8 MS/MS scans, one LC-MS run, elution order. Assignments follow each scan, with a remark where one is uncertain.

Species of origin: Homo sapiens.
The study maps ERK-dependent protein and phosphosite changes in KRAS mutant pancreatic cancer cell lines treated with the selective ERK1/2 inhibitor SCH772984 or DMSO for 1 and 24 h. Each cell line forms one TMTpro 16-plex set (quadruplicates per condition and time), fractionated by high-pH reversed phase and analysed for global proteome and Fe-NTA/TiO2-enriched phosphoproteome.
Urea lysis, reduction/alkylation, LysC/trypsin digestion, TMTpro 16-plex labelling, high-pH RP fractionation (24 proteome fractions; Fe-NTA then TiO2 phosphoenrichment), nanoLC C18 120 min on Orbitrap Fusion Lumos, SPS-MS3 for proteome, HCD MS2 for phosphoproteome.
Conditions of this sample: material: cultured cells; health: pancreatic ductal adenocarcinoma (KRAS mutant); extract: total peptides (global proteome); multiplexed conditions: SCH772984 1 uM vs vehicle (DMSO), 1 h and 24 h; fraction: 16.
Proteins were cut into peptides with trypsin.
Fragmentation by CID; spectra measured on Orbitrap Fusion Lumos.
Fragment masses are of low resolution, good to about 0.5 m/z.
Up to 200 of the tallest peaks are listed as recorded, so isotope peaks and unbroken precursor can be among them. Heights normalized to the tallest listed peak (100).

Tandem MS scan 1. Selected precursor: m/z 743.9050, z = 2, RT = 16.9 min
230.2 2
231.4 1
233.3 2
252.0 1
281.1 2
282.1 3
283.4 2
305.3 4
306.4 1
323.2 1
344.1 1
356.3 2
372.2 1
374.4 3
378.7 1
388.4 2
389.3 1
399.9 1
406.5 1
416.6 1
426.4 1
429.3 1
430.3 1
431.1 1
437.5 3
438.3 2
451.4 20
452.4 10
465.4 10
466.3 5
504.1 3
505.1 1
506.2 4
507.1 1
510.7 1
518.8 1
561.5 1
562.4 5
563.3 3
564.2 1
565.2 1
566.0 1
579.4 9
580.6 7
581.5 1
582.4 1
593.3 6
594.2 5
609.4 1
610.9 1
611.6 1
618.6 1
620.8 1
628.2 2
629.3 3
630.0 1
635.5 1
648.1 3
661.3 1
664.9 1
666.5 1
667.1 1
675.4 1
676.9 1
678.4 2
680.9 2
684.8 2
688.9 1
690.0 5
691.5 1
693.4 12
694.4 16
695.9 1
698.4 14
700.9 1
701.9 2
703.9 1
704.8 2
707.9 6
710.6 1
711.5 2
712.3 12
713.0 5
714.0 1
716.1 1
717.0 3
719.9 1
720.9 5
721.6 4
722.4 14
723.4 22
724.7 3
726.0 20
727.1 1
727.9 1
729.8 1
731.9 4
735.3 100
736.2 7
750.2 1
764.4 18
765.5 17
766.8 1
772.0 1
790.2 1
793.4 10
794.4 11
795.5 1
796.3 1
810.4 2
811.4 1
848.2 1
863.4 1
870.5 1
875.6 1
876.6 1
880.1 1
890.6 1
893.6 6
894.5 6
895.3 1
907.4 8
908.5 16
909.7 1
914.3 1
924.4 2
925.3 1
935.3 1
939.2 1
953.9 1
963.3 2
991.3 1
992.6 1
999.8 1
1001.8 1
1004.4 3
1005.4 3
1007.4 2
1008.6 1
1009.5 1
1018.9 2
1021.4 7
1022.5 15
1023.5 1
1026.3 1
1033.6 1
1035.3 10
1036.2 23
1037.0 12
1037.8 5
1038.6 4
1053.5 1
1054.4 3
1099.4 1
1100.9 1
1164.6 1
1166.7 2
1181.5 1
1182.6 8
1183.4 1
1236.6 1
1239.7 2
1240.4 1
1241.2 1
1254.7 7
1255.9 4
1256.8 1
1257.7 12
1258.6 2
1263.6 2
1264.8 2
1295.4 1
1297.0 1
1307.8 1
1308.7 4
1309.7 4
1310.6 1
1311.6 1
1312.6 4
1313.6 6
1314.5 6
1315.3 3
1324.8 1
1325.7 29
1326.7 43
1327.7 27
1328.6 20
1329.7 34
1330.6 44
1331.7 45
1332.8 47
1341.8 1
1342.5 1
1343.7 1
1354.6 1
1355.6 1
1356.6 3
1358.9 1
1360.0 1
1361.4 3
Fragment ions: 451.4: y1, 465.4: b1, 562.4: y2-NH3, 579.4: y2, 593.3: b2, 693.4: y3, 694.4: a3, 722.4: b3, 735.3: precursor-NH3^2, 764.4: y4, 793.4: b4, 893.6: y5, 907.4: b5, 1035.3: b6
Proposed sequence: (tmtpro)-C(cam)QEANQK(tmtpro) with an M+1 precursor
Confidence: 99%
Other candidates: none
Modifications: a TMTpro tag on the N-terminus, carbamidomethylation on C1 and a TMTpro tag on K7 | Formula: C49[13C]14H106N14[15N]4O20S | Bonds covered: 6 of 6 | Taxon: Homo sapiens

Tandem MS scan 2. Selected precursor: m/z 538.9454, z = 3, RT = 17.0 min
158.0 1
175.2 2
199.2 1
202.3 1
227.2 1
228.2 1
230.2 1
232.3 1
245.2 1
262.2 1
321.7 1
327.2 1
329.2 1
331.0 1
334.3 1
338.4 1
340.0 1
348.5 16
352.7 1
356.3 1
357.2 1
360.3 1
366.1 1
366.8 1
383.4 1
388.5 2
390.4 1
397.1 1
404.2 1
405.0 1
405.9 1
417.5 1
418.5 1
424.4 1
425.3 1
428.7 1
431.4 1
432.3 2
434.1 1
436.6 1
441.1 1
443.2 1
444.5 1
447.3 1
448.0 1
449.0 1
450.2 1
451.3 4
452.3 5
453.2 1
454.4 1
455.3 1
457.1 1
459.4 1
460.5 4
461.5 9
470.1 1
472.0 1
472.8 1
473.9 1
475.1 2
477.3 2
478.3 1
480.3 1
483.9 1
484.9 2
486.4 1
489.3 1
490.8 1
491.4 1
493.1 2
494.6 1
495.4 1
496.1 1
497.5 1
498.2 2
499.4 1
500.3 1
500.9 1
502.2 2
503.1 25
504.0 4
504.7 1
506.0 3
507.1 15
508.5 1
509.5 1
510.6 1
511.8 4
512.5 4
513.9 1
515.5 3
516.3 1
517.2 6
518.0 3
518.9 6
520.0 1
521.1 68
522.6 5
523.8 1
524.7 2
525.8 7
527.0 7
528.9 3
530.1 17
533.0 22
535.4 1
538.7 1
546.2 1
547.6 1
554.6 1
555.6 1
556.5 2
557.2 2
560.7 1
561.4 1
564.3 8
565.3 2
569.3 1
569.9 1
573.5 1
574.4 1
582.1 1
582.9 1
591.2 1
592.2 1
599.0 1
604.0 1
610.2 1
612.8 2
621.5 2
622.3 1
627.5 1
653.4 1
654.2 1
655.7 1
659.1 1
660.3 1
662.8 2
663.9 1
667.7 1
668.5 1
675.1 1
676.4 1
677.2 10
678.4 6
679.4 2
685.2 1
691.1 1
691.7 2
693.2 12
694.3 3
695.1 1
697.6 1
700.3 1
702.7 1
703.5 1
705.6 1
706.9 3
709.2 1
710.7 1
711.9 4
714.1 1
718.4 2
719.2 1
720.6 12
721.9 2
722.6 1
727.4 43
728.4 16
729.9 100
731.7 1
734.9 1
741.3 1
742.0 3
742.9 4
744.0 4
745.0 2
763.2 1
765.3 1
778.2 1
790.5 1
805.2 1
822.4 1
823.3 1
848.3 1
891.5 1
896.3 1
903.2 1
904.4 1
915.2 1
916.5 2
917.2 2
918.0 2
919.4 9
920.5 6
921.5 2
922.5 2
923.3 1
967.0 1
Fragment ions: 348.5: b3^2, 452.3: b1, 453.2: b1 13C, 461.5: b5^2, 477.3: y4, 478.3: y4 13C, 525.8: b6^2, 533.0: precursor-H2O^3, 564.3: y5, 565.3: y5 13C, 612.8: b8^2, 677.2: b9^2, 693.2: y6, 694.3: y6 13C, 720.6: b10^2, 919.4: y8, 920.5: y8 13C
Proposed sequence: (tmtpro)-FSRPEESSQSR with an M+1 precursor
Confidence: 99%
Other candidates: none
Modifications: a TMTpro tag on the N-terminus | Formula: C61[13C]7H109N19[15N]2O24 | Bonds covered: 8 of 10 | Taxon: Homo sapiens

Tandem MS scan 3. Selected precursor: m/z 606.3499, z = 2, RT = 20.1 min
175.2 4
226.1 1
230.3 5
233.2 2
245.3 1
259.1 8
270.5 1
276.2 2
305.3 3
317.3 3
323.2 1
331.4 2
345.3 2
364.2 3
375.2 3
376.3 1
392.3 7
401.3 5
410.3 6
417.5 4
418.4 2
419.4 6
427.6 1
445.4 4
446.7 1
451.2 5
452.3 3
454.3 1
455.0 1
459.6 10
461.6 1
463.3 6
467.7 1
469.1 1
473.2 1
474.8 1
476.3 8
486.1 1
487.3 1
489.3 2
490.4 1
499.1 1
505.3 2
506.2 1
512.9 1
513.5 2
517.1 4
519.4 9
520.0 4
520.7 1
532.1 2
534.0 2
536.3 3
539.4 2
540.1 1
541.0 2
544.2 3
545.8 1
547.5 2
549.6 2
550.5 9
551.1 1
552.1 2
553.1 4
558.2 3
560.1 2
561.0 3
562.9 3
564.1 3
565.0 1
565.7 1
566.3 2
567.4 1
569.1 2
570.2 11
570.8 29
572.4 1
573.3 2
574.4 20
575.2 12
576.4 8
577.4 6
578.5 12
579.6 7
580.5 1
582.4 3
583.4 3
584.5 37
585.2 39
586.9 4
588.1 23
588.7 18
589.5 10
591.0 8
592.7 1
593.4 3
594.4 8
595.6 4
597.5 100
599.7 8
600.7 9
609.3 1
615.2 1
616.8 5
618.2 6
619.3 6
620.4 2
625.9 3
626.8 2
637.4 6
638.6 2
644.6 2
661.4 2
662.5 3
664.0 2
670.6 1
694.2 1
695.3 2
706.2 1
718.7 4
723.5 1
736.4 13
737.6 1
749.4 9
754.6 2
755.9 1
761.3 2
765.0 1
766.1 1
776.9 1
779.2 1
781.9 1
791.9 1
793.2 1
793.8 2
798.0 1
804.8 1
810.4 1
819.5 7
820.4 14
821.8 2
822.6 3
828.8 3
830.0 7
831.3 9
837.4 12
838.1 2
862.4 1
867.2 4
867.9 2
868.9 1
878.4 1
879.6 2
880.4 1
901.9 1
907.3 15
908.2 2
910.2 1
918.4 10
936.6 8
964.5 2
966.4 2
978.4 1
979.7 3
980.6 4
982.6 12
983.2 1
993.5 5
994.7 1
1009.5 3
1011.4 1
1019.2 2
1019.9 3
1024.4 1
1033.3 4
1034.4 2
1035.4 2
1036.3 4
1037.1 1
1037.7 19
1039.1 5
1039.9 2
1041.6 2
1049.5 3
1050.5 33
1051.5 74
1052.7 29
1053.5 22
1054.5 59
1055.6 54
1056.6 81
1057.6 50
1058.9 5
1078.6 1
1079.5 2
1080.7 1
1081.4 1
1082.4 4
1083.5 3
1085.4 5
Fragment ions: 175.2: y1, 259.1: y2-NH3, 276.2: y2, 364.2: a1, 375.2: y3, 463.3: b2, 476.3: y4, 550.5: b3, 575.2: y5, 597.5: precursor-H2O^2, 637.4: b4, 638.6: b4 13C, 736.4: b5, 749.4: y7, 819.5: b6-H2O, 820.4: y8, 837.4: b6, 918.4: b7-H2O, 936.6: b7
Proposed sequence: (tmtpro)-SASSVTVTR
Confidence: 99%
Other candidates: none
Modifications: a TMTpro tag on the N-terminus | Formula: C44[13C]7H91N13[15N]2O18 | Bonds covered: 8 of 8 | Taxon: Homo sapiens | Cleavage: one end was not made by the enzyme

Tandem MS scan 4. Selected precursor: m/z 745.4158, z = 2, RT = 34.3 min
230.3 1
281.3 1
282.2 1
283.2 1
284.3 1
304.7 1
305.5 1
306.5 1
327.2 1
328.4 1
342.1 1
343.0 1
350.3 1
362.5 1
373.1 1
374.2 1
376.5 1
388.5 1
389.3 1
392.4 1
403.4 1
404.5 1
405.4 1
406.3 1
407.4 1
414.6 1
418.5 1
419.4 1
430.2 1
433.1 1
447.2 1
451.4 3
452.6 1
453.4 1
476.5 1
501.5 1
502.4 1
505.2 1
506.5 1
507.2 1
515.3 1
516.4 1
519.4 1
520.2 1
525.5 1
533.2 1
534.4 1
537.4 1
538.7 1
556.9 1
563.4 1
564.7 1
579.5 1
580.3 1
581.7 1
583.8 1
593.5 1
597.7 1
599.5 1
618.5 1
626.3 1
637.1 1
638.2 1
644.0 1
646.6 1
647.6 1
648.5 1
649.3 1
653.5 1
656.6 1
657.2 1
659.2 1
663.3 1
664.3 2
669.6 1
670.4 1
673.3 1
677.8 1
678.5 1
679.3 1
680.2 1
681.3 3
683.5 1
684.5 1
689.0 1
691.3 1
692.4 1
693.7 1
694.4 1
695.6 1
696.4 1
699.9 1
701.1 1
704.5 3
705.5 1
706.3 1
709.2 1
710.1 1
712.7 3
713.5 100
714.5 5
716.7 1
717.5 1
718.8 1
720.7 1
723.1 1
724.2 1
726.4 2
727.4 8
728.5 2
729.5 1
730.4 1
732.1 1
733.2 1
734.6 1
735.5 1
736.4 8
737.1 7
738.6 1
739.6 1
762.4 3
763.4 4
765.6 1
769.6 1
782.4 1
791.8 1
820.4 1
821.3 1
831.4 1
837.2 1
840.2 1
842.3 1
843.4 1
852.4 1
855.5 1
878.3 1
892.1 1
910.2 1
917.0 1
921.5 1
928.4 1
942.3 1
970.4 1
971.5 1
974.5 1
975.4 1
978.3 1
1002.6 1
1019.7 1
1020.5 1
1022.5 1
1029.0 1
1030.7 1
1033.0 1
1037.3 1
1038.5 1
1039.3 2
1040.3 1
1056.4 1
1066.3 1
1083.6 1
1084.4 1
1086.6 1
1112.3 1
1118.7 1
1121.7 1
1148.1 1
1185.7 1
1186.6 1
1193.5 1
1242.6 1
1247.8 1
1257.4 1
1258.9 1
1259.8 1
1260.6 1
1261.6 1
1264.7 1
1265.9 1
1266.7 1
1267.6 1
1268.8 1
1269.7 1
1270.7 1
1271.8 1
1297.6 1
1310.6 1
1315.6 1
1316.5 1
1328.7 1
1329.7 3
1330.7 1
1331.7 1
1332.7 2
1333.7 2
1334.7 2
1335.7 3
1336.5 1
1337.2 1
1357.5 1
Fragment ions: 451.4: y1, 452.6: y1 13C, 727.4: y3, 728.5: y3 13C, 762.4: b4
Proposed sequence: (tmtpro)-TLQDM(ox)EK(tmtpro) with an M+1 precursor
Confidence: 45%
Other candidates: none

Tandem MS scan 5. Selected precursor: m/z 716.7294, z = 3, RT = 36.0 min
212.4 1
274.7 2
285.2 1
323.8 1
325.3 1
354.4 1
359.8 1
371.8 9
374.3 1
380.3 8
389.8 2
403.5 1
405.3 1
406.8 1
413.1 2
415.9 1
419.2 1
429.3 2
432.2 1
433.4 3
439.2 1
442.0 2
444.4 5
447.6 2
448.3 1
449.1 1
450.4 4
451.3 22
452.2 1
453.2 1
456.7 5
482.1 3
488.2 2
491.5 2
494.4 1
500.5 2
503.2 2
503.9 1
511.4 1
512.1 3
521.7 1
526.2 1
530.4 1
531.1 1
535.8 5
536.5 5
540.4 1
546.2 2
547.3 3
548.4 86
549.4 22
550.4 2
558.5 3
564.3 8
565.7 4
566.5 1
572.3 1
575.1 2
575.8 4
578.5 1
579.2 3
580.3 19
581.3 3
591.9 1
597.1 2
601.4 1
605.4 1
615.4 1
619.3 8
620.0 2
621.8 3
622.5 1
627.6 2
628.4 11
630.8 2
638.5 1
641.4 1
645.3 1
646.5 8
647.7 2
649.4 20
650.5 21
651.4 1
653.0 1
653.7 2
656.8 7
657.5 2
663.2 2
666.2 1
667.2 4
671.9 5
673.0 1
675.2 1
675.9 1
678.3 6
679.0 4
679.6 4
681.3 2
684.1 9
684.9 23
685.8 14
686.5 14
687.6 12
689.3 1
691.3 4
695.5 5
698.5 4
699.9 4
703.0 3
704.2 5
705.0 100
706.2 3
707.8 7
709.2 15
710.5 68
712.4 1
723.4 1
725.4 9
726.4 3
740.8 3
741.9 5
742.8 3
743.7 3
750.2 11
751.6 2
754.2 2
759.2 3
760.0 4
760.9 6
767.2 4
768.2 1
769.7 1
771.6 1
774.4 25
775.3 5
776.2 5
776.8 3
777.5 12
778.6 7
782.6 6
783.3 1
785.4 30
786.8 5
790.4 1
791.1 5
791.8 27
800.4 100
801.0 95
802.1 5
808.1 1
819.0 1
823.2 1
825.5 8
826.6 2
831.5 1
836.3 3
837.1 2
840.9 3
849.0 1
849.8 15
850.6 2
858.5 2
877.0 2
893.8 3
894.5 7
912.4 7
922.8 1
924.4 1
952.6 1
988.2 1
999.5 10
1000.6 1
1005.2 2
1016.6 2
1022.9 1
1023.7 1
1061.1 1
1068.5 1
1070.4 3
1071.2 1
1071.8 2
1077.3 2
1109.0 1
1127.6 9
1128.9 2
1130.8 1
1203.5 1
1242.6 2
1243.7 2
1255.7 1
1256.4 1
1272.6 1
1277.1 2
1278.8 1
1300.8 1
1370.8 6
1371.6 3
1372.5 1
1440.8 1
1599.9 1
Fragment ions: 451.3: y1, 452.2: y1 13C, 535.8: b8^2, 547.3: b3, 548.4: y2, 549.4: y2 13C, 564.3: b9^2, 621.8: b10^2, 628.4: b4-H2O, 649.4: y3, 650.5: b11^2, 710.5: precursor-H2O^3, 750.2: b13^2, 774.4: b5, 775.3: b5 13C, 777.5: y4, 778.6: y4 13C, 800.4: b14^2, 801.0: y13^2, 999.5: b7, 1000.6: b7 13C, 1127.6: b9, 1242.6: b10, 1243.7: b10 13C, 1370.8: b12, 1371.6: b12 13C
Proposed sequence: (tmtpro)-QGGVQPQAGDGAQTPK(tmtpro) with an M+1 precursor
Confidence: 99%
Other candidates: none
Modifications: a TMTpro tag on the N-terminus and a TMTpro tag on K16 | Formula: C79[13C]14H153N23[15N]4O30 | Bonds covered: 11 of 15 | Taxon: Homo sapiens

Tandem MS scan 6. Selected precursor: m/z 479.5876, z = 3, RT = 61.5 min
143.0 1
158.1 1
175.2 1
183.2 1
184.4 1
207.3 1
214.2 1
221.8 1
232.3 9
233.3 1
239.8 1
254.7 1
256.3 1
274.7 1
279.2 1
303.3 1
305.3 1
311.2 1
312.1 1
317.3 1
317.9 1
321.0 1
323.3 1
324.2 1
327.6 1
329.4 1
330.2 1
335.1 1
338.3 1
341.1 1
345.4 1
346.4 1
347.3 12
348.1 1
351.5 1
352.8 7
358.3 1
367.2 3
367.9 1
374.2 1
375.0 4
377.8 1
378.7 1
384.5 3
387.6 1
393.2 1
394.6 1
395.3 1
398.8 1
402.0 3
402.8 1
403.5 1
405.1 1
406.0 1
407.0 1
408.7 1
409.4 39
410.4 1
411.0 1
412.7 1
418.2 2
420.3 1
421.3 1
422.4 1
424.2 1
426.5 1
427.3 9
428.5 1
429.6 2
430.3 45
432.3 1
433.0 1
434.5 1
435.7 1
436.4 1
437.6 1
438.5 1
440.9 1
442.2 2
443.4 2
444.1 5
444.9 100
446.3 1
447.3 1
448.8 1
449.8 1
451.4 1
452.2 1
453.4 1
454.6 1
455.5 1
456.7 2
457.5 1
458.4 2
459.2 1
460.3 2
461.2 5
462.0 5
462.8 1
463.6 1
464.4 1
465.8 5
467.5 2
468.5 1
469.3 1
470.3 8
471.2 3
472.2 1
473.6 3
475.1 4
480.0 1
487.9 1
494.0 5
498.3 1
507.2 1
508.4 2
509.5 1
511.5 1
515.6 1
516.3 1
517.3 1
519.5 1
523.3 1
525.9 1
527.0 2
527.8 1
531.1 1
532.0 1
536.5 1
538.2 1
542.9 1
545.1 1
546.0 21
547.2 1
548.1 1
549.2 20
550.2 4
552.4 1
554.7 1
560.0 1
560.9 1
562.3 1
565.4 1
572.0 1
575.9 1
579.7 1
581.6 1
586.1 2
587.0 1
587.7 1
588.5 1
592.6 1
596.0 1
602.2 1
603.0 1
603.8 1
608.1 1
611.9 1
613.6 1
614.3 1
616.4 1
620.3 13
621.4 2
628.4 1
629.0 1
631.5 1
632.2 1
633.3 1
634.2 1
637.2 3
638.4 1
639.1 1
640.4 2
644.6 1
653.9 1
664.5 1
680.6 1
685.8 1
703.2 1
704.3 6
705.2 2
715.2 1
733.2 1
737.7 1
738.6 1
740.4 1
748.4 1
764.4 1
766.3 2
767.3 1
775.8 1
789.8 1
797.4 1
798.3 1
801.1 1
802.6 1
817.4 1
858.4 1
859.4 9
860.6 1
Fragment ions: 232.3: y2, 347.3: y3, 367.2: y7^2, 409.4: b6^2, 444.9: b7^2, 460.3: y4-H2O, 461.2: y4-NH3, 546.0: b9^2, 549.2: y5, 550.2: y5 13C, 620.3: y6, 621.4: y6 13C, 704.3: b5, 705.2: b5 13C
Proposed sequence: (tmtpro)-DAAAALAAMN(deam)GR
Confidence: 90%
Other candidates: none
Modifications: a TMTpro tag on the N-terminus and deamidation on N10 | Formula: C53[13C]7H102N16[15N]2O20S | Bonds covered: 5 of 11 | Taxon: Homo sapiens

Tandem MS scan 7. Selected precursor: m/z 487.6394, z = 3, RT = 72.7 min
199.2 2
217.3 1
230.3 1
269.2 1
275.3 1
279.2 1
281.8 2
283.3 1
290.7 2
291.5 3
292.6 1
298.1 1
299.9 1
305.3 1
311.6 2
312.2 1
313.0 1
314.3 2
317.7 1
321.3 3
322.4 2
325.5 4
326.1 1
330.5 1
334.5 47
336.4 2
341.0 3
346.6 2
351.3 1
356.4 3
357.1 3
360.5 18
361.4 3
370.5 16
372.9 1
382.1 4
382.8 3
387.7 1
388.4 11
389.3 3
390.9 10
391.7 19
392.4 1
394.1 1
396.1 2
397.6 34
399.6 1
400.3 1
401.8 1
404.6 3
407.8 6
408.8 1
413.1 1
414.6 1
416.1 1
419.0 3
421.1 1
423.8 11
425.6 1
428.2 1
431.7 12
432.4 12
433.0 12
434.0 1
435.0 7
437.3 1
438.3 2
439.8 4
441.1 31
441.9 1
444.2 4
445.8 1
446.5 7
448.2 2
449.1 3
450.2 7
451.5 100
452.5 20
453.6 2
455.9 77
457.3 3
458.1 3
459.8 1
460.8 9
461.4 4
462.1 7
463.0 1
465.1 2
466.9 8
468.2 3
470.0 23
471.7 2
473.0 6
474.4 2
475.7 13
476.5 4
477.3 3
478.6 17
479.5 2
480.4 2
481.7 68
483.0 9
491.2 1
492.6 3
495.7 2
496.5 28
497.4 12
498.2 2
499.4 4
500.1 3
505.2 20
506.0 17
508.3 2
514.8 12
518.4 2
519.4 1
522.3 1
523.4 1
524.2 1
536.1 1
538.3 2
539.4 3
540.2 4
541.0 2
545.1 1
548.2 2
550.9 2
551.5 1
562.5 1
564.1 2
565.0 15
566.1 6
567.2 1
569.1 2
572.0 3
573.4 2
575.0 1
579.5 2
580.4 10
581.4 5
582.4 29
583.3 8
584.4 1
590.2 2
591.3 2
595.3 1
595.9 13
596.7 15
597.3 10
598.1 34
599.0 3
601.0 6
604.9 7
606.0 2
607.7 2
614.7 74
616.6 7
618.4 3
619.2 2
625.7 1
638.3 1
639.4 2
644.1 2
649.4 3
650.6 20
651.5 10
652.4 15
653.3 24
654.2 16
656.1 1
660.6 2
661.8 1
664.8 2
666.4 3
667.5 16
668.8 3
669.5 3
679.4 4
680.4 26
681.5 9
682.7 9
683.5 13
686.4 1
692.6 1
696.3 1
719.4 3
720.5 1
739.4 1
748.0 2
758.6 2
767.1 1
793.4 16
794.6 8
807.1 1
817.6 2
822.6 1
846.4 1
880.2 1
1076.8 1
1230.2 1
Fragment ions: 334.5: y3^2, 388.4: b4-H2O^2, 390.9: y4^2, 397.6: b4^2, 441.1: b5^2, 451.5: y1, 452.5: y1 13C, 481.7: precursor-H2O^3, 505.2: b6^2, 580.4: y2, 649.4: y3-H2O, 652.4: a3, 667.5: y3, 680.4: b3, 681.5: b3 13C, 793.4: b4, 794.6: b4 13C
Proposed sequence: (tmtpro)-YLVISEK(tmtpro) with an M+1 precursor
Confidence: 98%
Other candidates: none
Modifications: a TMTpro tag on the N-terminus and a TMTpro tag on K7 | Formula: C56[13C]14H116N10[15N]4O18 | Bonds covered: 4 of 6 | Taxon: Homo sapiens

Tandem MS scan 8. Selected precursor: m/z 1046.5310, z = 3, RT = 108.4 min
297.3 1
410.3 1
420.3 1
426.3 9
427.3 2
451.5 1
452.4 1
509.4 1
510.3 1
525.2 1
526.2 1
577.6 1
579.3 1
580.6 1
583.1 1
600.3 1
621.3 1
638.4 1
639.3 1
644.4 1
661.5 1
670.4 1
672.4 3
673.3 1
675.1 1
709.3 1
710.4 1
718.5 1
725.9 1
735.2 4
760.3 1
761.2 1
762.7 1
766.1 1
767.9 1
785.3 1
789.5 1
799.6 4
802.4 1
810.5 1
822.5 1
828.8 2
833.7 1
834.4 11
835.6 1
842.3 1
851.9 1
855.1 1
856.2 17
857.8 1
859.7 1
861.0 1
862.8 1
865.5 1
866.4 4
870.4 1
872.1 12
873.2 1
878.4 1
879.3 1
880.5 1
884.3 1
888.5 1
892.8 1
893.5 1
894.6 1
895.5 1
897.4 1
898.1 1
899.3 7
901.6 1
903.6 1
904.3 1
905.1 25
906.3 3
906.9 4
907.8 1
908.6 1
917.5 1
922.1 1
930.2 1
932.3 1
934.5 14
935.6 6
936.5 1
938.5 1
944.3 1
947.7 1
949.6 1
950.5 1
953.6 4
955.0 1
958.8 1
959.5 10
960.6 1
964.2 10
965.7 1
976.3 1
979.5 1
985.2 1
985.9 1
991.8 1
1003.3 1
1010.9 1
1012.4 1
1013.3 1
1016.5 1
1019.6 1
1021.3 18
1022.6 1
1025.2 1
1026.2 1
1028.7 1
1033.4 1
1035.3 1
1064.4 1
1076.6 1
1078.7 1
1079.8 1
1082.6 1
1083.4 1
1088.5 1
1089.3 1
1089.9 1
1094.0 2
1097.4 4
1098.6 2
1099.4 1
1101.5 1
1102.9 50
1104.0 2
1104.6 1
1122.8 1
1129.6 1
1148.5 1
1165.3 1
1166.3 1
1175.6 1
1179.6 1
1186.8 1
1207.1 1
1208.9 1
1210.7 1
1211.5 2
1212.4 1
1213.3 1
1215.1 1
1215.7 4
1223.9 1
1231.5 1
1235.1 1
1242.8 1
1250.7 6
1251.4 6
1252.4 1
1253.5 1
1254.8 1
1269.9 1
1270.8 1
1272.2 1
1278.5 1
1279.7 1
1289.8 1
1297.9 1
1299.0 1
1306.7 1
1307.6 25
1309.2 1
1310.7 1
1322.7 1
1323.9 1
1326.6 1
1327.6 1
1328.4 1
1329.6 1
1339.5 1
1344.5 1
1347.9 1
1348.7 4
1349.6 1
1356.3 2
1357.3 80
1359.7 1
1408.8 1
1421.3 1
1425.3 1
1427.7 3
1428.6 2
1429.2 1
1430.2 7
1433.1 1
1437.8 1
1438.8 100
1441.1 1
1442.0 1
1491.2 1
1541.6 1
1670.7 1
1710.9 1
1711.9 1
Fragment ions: 426.3: y3, 427.3: y3 13C, 735.2: b11^2, 799.6: b12^2, 856.2: b13^2, 906.9: b14^2, 934.5: y8, 935.6: y8 13C, 964.2: b15^2, 1021.3: b16^2, 1097.4: y9, 1098.6: y9 13C, 1102.9: b17^2, 1250.7: b20^2, 1307.6: b21^2, 1427.7: y12, 1428.6: y12 13C
Proposed sequence: (tmtpro)-DQAVAVQHSVEEITDNYPQAIVYPF
Confidence: 99%
Other candidates: none
Modifications: a TMTpro tag on the N-terminus | Formula: C136[13C]7H214N32[15N]2O45 | Bonds covered: 10 of 24 | Taxon: Homo sapiens | Cleavage: one end was not made by the enzyme